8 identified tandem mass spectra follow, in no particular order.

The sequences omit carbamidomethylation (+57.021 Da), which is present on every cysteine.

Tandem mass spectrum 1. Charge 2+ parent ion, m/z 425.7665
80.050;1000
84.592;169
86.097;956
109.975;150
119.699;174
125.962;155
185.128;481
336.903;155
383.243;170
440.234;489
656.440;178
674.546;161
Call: IALLHGAR
Estimated confidence: probable
Precursor error: -0.0 ppm | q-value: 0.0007 | Source protein: ferredoxin--NADP(+) reductase (NVIE_017400, A0A060HS70) | Observed mass: 849.518 Da | Order taken from the database: I1-A2, H5-R8
Annotated peaks: 86.097 is imm(L/I) | 185.128 is b2+ | 440.234 is y4+

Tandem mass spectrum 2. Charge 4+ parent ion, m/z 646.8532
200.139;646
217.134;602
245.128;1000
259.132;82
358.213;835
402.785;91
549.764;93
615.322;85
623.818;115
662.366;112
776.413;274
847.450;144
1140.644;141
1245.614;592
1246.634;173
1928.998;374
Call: AKPFLVAANKADLPTAEANIDRMK
Estimated confidence: probable
Precursor error: -0.2 ppm | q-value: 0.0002 | Source protein: GTP binding protein (NVIE_013600, A0A060HG46) | Observed mass: 2583.384 Da | Order taken from the database: A1-K2, P3-V6, A7-L13, P14-E17, I20-K24
Annotated peaks: 200.139 is b2+ | 358.213 is internal PFL | 662.366 is y5+ | 776.413 is y6+ | 847.450 is y7+ | 1245.614 is y11+ | 1928.998 is y18+

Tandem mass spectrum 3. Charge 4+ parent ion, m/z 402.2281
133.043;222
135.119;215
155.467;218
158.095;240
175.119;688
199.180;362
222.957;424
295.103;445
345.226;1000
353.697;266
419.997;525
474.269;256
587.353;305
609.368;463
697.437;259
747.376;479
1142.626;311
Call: LIRPIEHCLEGIR
Estimated confidence: probable
Precursor error: +0.8 ppm | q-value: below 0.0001 | Source protein: Probable tRNA pseudouridine synthase B (truB, A0A060HG65) | Observed mass: 1604.883 Da | Order taken from the database: L1-H7, G11-I12
Annotated peaks: 133.043 is imm(C(cam)) | 158.095 is y1-NH3+ | 175.119 is y1+ | 199.180 is a2+ | 345.226 is y3+ | 474.269 is y4+ | 587.353 is y5+ | 747.376 is y6+

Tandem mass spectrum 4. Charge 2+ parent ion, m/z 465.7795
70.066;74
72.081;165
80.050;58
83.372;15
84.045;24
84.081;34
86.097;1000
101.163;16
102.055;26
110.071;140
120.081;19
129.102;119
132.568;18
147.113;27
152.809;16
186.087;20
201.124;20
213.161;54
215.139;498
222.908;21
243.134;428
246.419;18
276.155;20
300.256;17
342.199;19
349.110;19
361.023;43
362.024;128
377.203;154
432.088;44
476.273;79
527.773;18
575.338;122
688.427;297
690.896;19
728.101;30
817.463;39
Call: LELVVTEK
Estimated confidence: confident
Precursor error: +1.2 ppm | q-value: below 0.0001 | Source protein: 50S ribosomal protein L10e (rpl10e, A0A060HGS7) | Observed mass: 929.544 Da | Order taken from the database: none
Annotated peaks: 72.081 is imm(V) | 84.045 is imm(E-H2O) | 84.081 is imm(K-NH3) | 86.097 is imm(L/I) | 102.055 is imm(E) | 129.102 is y1-H2O+ | 147.113 is y1+ | 201.124 is internal VT | 213.161 is internal LV | 215.139 is a2+ | 243.134 is b2+ | 276.155 is y2+ | 342.199 is internal ELV | 377.203 is y3+ | 476.273 is y4+ | 575.338 is y5+ | 688.427 is y6+ | 817.463 is y7+

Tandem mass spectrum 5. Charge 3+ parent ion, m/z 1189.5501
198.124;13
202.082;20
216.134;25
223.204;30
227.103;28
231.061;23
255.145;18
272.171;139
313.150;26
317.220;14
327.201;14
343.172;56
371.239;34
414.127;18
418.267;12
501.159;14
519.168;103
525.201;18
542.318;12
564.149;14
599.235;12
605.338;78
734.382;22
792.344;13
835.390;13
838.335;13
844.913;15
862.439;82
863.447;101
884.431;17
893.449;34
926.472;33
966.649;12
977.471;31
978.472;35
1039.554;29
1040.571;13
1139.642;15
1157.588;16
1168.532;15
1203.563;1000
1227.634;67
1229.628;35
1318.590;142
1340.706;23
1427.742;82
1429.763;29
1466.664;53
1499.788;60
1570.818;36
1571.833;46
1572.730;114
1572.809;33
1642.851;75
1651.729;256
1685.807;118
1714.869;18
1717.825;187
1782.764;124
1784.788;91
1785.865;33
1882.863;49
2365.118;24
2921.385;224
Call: DDSNSKPEPAREFVIVMGEFDPEDQESFVPR
Estimated confidence: probable
Precursor error: -0.6 ppm | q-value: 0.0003 | Source protein: Copper-containing nitrite reductase (aniA, A0A060HSA2) | Observed mass: 3565.628 Da | Order taken from the database: S3-S5, K6-V14, G18-F20, P22-E23, S27-F28, P30-R31
Annotated peaks: 198.124 is internal SK-H2O | 202.082 is internal SN | 216.134 is internal SK | 227.103 is internal PE | 231.061 is b2+ | 255.145 is y2-NH3+ | 272.171 is y2+ | 371.239 is y3+ | 414.127 is b4-H2O+ | 501.159 is b5-H2O+ | 519.168 is b5+ | 599.235 is internal PEDQE | 605.338 is y5+ | 734.382 is y6+ | 862.439 is y7+ | 884.431 is b16-NH3++ | 977.471 is y8+ | 978.472 is b18-NH3++ | 1203.563 is y10+ | 1318.590 is y11+ | 1572.730 is b14+ | 1651.729 is y14+ | 1685.807 is b15+ | 1782.764 is y15+

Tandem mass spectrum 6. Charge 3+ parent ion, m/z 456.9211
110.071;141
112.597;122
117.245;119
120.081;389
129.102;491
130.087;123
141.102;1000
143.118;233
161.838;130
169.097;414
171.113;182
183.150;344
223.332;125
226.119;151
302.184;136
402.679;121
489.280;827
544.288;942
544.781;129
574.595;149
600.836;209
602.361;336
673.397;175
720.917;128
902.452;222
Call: APLGLDEAIERGK
Estimated confidence: probable
Precursor error: +0.4 ppm | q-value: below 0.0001 | Source protein: Putative isocitrate lyase /carboxyphosphonoenolpyruvate phosphonomutase (NVIE_004460, A0A060HM36) | Observed mass: 1367.741 Da | Order taken from the database: A1-P2, G4-E7, E10-K13
Annotated peaks: 129.102 is y1-H2O+ | 130.087 is y1-NH3+ | 141.102 is a2+ | 143.118 is internal LG-CO | 169.097 is b2+ | 171.113 is internal LG | 489.280 is y4+ | 544.288 is y10++ | 600.836 is y11++ | 602.361 is y5+ | 673.397 is y6+

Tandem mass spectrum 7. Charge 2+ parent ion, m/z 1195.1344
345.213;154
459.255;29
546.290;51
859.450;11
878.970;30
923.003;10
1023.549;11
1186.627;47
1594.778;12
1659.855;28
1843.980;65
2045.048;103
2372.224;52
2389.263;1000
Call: VGFLTDKELREIEEAISNPTK
Estimated confidence: probable
Precursor error: +0.2 ppm | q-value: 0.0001 | Source protein: Small ribosomal subunit protein uS13 (rps13p, A0A060HPB0) | Observed mass: 2388.254 Da | Order taken from the database: V1-D6, K7-E13, A15-I16, P19-K21
Annotated peaks: 345.213 is y3+ | 459.255 is y4+ | 546.290 is y5+ | 859.450 is y8+ | 878.970 is y15++ | 1186.627 is parent-NH3++ | 1659.855 is b14+ | 1843.980 is b16+ | 2045.048 is b18+ | 2389.263 is parent+

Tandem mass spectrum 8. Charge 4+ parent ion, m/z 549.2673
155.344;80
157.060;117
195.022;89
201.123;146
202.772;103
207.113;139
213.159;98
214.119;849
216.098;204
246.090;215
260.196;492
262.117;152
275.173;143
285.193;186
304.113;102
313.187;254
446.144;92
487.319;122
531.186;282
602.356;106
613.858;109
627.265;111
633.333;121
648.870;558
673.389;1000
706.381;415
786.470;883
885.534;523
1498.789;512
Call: MNTDSFSDAEIREFYKLK
Estimated confidence: probable
Precursor error: -0.5 ppm | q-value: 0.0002 | Source protein: Putative CoA-binding domain protein (NVIE_006260, A0A060HHM6) | Observed mass: 2193.040 Da | Order taken from the database: M1-N2, T3-F6, A9-K16, L17-K18
Annotated peaks: 246.090 is b2+ | 260.196 is y2+ | 304.113 is internal TDS | 531.186 is b5-H2O+ | 648.870 is y10++ | 706.381 is y11++ | 1498.789 is y12+

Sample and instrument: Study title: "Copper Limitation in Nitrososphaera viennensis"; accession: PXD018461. Species sampled: Nitrososphaera viennensis EN76. Digestion protease: trypsin. The instrument in this experiment was Q Exactive Plus. Note that fragments of known charge are reported as if singly charged.